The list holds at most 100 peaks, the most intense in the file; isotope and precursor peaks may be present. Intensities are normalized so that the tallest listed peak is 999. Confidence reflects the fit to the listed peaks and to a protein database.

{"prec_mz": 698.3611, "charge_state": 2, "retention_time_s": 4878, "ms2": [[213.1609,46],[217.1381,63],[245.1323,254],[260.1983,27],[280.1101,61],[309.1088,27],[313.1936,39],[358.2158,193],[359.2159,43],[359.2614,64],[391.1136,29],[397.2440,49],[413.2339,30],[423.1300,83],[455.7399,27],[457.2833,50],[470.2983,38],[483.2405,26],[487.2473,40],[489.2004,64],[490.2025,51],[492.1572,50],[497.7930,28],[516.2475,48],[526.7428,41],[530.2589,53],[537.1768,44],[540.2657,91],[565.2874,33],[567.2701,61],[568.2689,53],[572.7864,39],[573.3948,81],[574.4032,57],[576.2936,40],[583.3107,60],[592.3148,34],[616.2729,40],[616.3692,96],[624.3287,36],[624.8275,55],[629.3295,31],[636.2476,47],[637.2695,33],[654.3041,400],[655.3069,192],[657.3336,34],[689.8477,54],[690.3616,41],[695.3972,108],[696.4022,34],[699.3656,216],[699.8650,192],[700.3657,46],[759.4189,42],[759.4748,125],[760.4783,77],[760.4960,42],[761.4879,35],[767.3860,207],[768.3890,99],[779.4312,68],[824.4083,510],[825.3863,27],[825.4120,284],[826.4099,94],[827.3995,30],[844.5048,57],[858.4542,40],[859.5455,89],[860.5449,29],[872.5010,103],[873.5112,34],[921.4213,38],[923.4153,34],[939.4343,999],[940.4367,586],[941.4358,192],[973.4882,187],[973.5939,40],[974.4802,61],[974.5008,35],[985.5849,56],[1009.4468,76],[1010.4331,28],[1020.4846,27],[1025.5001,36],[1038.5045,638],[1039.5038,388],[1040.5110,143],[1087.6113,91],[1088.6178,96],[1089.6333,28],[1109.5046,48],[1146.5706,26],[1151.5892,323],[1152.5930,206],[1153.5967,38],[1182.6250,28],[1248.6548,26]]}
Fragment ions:
567.27	y(4)
654.30	y(5) +S
767.39	y(6) +L
824.41	y(7) +G
939.43	y(8) +D
1038.50	y(9) +V
1151.59	y(10) +L
576.29	y(10)^2
245.13	b(2) +ML
358.22	b(3) +L
457.28	b(4) +V
629.33	b(6) +DG
637.27	y(5)-NH3
921.42	y(8)-H2O
1020.48	y(9)-H2O
624.33	y(11)-NH3^2
217.14	a(2)
689.85	precursor-NH3^2
213.16	int LV
359.22	b(3) iso1
655.31	y(5) iso1
768.39	y(6) iso1
825.41	y(7) iso1
826.41	y(7) iso2
940.44	y(8) iso1
941.44	y(8) iso2
1039.50	y(9) iso1
1040.51	y(9) iso2
1152.59	y(10) iso1
1153.60	y(10) iso2
Proposed sequence: MLLVDGLSMNFR, 99%
PTMs: none | Molecular formula: C61H102N16O17S2 | Monoisotopic mass: 1394.7050 Da | Intensity explained: 61% | Bond coverage: 7 of 11 | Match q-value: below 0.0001 | Measured neutral mass: 1394.708 Da | Order not shown by the fragments: M1-L2, M9-R12
Probable co-eluting peptide: FC(cam)DNVWTLVLK, 2+, precursor 697.86. Ions: y(2) 260.20, b(3) 423.13, b(4) 537.18, y(5) 573.39, b(5) 636.25, y(6) 759.47, y(9) 1087.61

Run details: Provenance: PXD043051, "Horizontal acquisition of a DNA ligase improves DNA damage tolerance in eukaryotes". The sample was taken from Adineta vaga. Conditions of this sample: material: whole animal soluble protein extract. The digesting enzyme was trypsin. Instrument for these spectra: timsTOF Pro.